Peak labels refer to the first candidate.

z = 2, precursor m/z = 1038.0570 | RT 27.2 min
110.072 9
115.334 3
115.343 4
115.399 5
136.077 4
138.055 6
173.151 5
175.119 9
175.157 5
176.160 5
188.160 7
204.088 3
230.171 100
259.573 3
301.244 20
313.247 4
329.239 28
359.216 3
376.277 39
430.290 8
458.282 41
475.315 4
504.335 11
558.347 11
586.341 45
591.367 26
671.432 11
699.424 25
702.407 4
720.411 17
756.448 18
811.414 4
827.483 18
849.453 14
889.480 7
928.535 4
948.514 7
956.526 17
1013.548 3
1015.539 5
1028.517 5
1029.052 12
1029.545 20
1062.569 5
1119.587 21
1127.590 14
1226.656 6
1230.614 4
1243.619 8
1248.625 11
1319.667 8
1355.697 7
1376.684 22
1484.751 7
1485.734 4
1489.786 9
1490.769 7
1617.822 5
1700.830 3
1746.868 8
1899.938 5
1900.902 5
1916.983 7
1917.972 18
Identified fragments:
- 230.171: whole tag
- 586.341: b3
- 458.282: b2
- 376.277: y1
- 329.239: b1
- 591.367: y3
- 699.424: b4
- 1376.684: y11
- 1119.587: y8
- 301.244: a1
- 1029.545: p-NH3++
- 756.448: b5
- 827.483: b6
- 720.411: y4
- 956.526: b7
- 849.453: y5
- 1127.590: b9
- 1029.052: p-H2O++
- 504.335: y2
- 558.347: a3
- 1248.625: y9
- 671.432: a4
- 1746.868: y14
- 430.290: a2
- 1319.667: y10
- 1484.751: b12
- 1355.697: b11
- 948.514: y6
- 1226.656: b10
- 1617.822: y13
- 1062.569: y7
- 1230.614: y9-H2O
- 928.535: a7
- 1013.548: b8
Best candidate: [TMT6plex]-VEQLGAEGNVEESQK[TMT6plex] (prob. 99%)
PTMs: a TMT 6/10/11-plex tag on the N-terminus and a TMT 6/10/11-plex tag on K15
Protein: Putative RNA-binding protein Luc7-like 2 (LUC7L2, Q9Y383)
Protein's organism: Homo sapiens

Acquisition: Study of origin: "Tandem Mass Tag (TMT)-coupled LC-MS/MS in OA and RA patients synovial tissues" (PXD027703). Material from Homo sapiens was analysed. Recorded for this sample: run type: fraction series; material: synovial tissue; mixed groups: rheumatoid arthritis pools and osteoarthritis pools; extract: high pH reversed-phase peptide fraction. Digestion was done with trypsin. For these measurements the instrument was Q Exactive and fragmentation was done by HCD.